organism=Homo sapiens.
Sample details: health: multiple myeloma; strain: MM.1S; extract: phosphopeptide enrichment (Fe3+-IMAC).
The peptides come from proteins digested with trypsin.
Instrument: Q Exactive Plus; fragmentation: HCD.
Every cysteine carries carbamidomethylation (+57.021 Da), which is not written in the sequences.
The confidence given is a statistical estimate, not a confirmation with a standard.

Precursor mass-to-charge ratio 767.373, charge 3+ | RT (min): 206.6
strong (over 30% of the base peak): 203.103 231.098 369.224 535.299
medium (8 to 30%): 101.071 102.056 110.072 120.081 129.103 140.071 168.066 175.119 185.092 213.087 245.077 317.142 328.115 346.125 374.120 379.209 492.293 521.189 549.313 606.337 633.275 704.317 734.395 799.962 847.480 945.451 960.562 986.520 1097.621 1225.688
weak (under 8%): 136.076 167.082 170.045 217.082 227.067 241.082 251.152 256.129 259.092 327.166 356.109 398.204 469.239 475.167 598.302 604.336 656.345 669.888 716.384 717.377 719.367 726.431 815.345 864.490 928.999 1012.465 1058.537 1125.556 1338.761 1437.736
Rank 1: TEDEEFLIQHLLQAPS[Phospho]PPR
Confidence in the match: near certain
Modifications: phosphorylation on S16
Calculated monoisotopic mass: 2299.0886 Da
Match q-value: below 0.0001
Source protein: Proline-rich protein 12 (PRR12, Q9ULL5)
Residues: 636-654
Protein's organism: Homo sapiens
Measured neutral mass: 2299.097 Da
Residues whose order the peaks leave open: T1-E2, E5-Q9, L12-Q13, P15-S16
Peak annotations:
175.119 y1
369.224 y3
633.275 y5
317.142 y5^2
704.317 y6
945.451 y8
1058.537 y9
598.302 y10^2
231.098 b2
346.125 b3
475.167 b4
535.299 y5-98
606.337 y6-98
734.395 y7-98
815.345 y7-17
847.480 y8-98
960.562 y9-98
1097.621 y10-98
549.313 y10-98^2
1225.688 y11-98
1338.761 y12-98
669.888 y12-98^2
726.431 y13-98^2
799.962 y14-98^2
864.490 y15-98^2
928.999 y16-98^2
986.520 y17-98^2
213.087 b2-18
328.115 b3-18
203.103 a2
217.082 int(ED-28)
227.067 int(ED-18)
241.082 int(EE-18)
245.077 int(ED)
251.152 int(HL)
259.092 int(EE)
356.109 int(EDE-18)
374.120 int(EDE)
379.209 int(IQH)
492.293 int(LIQH)
521.189 int(DEEF)
101.071 immonium Q
102.056 immonium E
110.072 immonium H
120.081 immonium F